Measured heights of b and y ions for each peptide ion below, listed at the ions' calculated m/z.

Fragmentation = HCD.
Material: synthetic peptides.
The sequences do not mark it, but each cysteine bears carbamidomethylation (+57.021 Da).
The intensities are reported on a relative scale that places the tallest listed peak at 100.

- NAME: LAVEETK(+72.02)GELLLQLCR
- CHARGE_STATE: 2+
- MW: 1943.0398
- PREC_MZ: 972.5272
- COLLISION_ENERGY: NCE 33
175.119(75%) (y1)
185.128(100%) (b2)
284.197(35%) (b3)
413.239(27%) (b4)
542.282(6%) (b5)
643.330(12%) (b6)
843.446(8%) (b7)
900.467(7%) (b8)
1029.510(11%) (b9)
1101.609(57%) (y9)
1142.594(9%) (b10)

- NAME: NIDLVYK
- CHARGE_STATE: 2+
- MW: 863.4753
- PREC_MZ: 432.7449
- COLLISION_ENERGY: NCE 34
147.113(85%) (y1)
228.134(18%) (b2)
310.176(100%) (y2)
343.161(7%) (b3)
409.245(26%) (y3)
522.329(23%) (y4)
637.356(51%) (y5)

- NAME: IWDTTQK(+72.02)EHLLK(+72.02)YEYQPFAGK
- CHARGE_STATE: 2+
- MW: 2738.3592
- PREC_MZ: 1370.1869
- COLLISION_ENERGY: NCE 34
147.113(5%) (y1)
204.134(13%) (y2)
275.171(34%) (y3)
300.171(7%) (b2)
415.198(9%) (b3)
422.240(10%) (y4)
516.245(4%) (b4)
519.293(100%) (y5)
647.351(4%) (y6)
745.352(3%) (b6)
810.414(8%) (y7)
819.430(2%) (b12(2+))
939.457(7%) (y8)
945.468(3%) (b7)
1074.510(4%) (b8)
1102.520(8%) (y9)
1211.569(16%) (b9)
1302.636(7%) (y10)
1324.653(18%) (b10)
1415.721(7%) (y11)
1437.737(16%) (b11)
1528.805(2%) (y12)
1637.853(10%) (b12)
1665.864(5%) (y13)
1794.906(5%) (y14)
1800.917(4%) (b13)
1929.959(3%) (b14)

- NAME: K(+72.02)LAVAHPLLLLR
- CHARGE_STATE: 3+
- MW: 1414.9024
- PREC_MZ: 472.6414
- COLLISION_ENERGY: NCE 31
175.119(19%) (y1)
278.179(1%) (b5(2+))
288.203(4%) (y2)
314.207(13%) (b2)
346.708(6%) (b6(2+))
362.758(24%) (y6(2+))
385.245(18%) (b3)
395.235(1%) (b7(2+))
401.287(5%) (y3)
431.287(23%) (y7(2+))
451.777(3%) (b8(2+))
466.806(6%) (y8(2+))
484.313(2%) (b4)
508.319(4%) (b9(2+))
514.371(23%) (y4)
516.340(7%) (y9(2+))
551.858(39%) (y10(2+))
555.350(6%) (b5)
608.400(12%) (y11(2+))
621.403(1%) (b11(2+))
627.455(17%) (y5)
692.409(7%) (b6)
724.508(100%) (y6)
861.567(10%) (y7)
932.604(5%) (y8)
1031.672(1%) (y9)

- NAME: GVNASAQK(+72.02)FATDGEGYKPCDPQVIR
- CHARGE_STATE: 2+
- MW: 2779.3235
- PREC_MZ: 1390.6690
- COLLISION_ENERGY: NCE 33
175.119(12%) (y1)
271.140(6%) (b3)
612.383(100%) (y5)
1147.574(10%) (b11)

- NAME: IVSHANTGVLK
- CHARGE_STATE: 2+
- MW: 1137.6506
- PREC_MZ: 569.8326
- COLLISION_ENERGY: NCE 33
147.113(32%) (y1)
213.160(20%) (b2)
260.197(30%) (y2)
390.704(9%) (b8(2+))
420.240(51%) (y8(2+))
463.756(100%) (y9(2+))
513.291(31%) (y10(2+))
631.377(24%) (y6)
702.414(48%) (y7)
780.400(29%) (b8)
839.473(19%) (y8)
879.468(35%) (b9)
926.505(70%) (y9)

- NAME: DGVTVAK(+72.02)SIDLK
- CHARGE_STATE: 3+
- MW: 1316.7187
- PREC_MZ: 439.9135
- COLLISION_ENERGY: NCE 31
147.113(96%) (y1)
173.056(14%) (b2)
260.197(54%) (y2)
272.124(10%) (b3)
288.174(6%) (y5(2+))
373.172(21%) (b4)
375.224(35%) (y3)
388.232(21%) (y6(2+))
423.750(2%) (y7(2+))
472.240(7%) (b5)
473.284(4%) (y8(2+))
488.308(19%) (y4)
543.277(7%) (b6)
573.342(2%) (y10(2+))
575.340(100%) (y5)
601.853(6%) (y11(2+))
775.456(29%) (y6)
830.425(1%) (b8)
846.493(18%) (y7)
1058.536(2%) (b10)

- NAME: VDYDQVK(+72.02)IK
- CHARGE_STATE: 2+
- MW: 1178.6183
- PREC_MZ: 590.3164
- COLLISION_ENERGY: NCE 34
147.113(79%) (y1)
215.103(59%) (b2)
260.197(37%) (y2)
378.166(4%) (b3)
460.313(83%) (y3)
559.381(44%) (y4)
621.251(17%) (b5)
687.440(51%) (y5)
802.467(100%) (y6)
965.530(83%) (y7)
1080.557(80%) (y8)

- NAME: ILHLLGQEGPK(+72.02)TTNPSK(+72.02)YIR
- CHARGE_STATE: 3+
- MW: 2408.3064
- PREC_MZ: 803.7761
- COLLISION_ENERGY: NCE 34
175.119(39%) (y1)
227.175(5%) (b2)
288.203(16%) (y2)
364.234(34%) (b3)
418.237(20%) (y6(2+))
451.266(12%) (y3)
477.318(23%) (b4)
590.402(15%) (b5)
647.424(6%) (b6)
651.382(7%) (y4)
724.891(6%) (y11(2+))
738.414(11%) (y5)
775.482(10%) (b7)
835.467(100%) (y6)
836.457(40%) (b15(2+))
904.525(11%) (b8)
949.510(31%) (y7)
961.547(19%) (b9)
1050.558(39%) (y8)
1058.599(4%) (b10)
1151.605(41%) (y9)
1258.715(4%) (b11)
1351.722(8%) (y10)
1448.774(3%) (y11)
1505.796(4%) (y12)

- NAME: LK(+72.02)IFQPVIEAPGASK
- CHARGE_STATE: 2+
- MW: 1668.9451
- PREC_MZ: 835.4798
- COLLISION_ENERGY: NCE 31
147.113(13%) (y1)
234.145(9%) (y2)
305.182(4%) (y3)
314.207(100%) (b2)
330.172(8%) (y7(2+))
362.203(5%) (y4)
427.292(44%) (b3)
436.248(2%) (y9(2+))
459.256(67%) (y5)
484.774(7%) (y10(2+))
530.293(33%) (y6)
574.360(6%) (b4)
659.336(9%) (y7)
702.419(4%) (b5)
762.427(1%) (b14(2+))
772.420(10%) (y8)
778.938(1%) (y14(2+))
871.488(3%) (y9)
898.540(1%) (b7)
968.541(72%) (y10)
1096.600(6%) (y11)
1243.668(18%) (y12)
1356.752(17%) (y13)
1436.815(1%) (b13)

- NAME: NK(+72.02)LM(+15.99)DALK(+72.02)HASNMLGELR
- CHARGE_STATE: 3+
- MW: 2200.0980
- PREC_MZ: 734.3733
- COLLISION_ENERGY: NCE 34
175.119(100%) (y1)
288.203(31%) (y2)
315.166(80%) (b2)
428.250(56%) (b3)
564.285(25%) (y10(2+))
587.351(21%) (y5)
832.435(20%) (y7)
919.467(25%) (y8)
943.977(22%) (y16(2+))
990.504(46%) (y9)
1127.563(85%) (y10)

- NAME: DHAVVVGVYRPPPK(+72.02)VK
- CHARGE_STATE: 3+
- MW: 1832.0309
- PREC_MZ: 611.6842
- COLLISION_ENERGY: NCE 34
127.050(1%) (b2(2+))
147.113(19%) (y1)
212.103(1%) (b4(2+))
246.181(12%) (y2)
253.093(100%) (b2)
311.171(1%) (b6(2+))
324.130(52%) (b3)
339.682(1%) (b7(2+))
423.199(20%) (b4)
446.297(1%) (y3)
447.282(1%) (y7(2+))
522.267(11%) (b5)
528.814(1%) (y8(2+))
543.350(4%) (y4)
548.799(4%) (b10(2+))
578.348(2%) (y9(2+))
597.325(1%) (b11(2+))
606.859(12%) (y10(2+))
621.336(4%) (b6)
640.403(5%) (y5)
656.393(23%) (y11(2+))
678.357(2%) (b7)
705.927(30%) (y12(2+))
737.456(23%) (y6)
755.461(23%) (y13(2+))
777.425(4%) (b8)
790.980(29%) (y14(2+))
893.557(3%) (y7)
1056.620(13%) (y8)
1096.590(2%) (b10)
1155.688(4%) (y9)
1212.710(25%) (y10)
1311.778(18%) (y11)
1410.847(3%) (y12)

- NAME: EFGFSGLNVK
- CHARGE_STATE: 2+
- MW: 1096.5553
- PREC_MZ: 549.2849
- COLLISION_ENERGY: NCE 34
147.113(34%) (y1)
246.181(11%) (y2)
277.118(11%) (b2)
334.140(5%) (b3)
360.224(28%) (y3)
473.308(8%) (y4)
530.330(50%) (y5)
617.362(100%) (y6)
764.430(18%) (y7)
821.452(69%) (y8)

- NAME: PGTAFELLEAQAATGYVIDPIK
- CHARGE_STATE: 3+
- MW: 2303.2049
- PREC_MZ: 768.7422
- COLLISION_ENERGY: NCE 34
147.113(21%) (y1)
155.081(12%) (b2)
256.129(11%) (b3)
260.197(6%) (y2)
327.166(21%) (b4)
357.250(100%) (y3)
472.277(38%) (y4)
474.235(23%) (b5)
574.322(4%) (y11(2+))
585.361(25%) (y5)
603.277(35%) (b6)
684.429(25%) (y6)
716.361(51%) (b7)
829.445(37%) (b8)
847.492(26%) (y7)
904.514(64%) (y8)
958.488(49%) (b9)
1005.562(54%) (y9)
1029.525(19%) (b10)
1076.599(38%) (y10)
1147.636(33%) (y11)
1157.584(14%) (b11)
1228.621(5%) (b12)
1299.658(4%) (b13)